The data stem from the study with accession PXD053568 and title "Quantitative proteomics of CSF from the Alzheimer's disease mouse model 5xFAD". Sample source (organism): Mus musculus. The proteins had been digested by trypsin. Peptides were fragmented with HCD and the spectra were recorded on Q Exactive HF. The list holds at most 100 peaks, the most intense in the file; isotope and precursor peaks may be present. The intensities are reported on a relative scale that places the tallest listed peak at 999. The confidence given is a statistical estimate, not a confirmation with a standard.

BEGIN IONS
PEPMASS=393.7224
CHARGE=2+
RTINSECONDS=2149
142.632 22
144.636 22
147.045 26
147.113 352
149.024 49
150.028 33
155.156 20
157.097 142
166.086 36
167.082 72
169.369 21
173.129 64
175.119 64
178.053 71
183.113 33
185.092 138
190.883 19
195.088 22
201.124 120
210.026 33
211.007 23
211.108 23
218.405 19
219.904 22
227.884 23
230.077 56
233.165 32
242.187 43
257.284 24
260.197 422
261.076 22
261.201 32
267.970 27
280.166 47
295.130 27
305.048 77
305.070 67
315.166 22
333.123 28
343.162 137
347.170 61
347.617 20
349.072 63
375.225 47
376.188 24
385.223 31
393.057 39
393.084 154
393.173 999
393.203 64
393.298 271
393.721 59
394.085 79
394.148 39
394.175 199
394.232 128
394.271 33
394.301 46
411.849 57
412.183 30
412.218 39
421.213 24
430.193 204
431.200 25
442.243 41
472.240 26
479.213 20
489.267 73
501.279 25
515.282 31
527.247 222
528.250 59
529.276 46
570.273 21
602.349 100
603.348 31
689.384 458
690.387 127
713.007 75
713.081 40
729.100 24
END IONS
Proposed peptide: PSLNDIK (confidence 90%)
Modifications: none
Molecular formula: C34H59N9O12
Mass error: +2.4 ppm
Intensity explained: 47%
Backbone bonds with an ion: 6 of 6
Measured neutral mass: 785.430 Da
Order not fixed by the main ion series: none
Peak labels:
y6: 689.384
y2: 260.197
y1: 147.113
b5: 527.247
internal SLND: 430.193
a2: 157.097
b2: 185.092
internal LND: 343.162
y6 isotope: 690.387
internal SL: 201.124
y5: 602.349
y4: 489.267
b2-H2O: 167.082
internal SL-CO: 173.129
b5 isotope: 528.250
prec 2+: 393.721
internal ND: 230.077
y3: 375.225
b3-H2O: 280.166
y2-H2O: 242.187
b4: 412.218
internal SL-H2O: 183.113
y2 isotope: 261.201
y5 isotope: 603.348
y4-NH3: 472.240
internal SLND isotope: 431.200
internal SLN: 315.166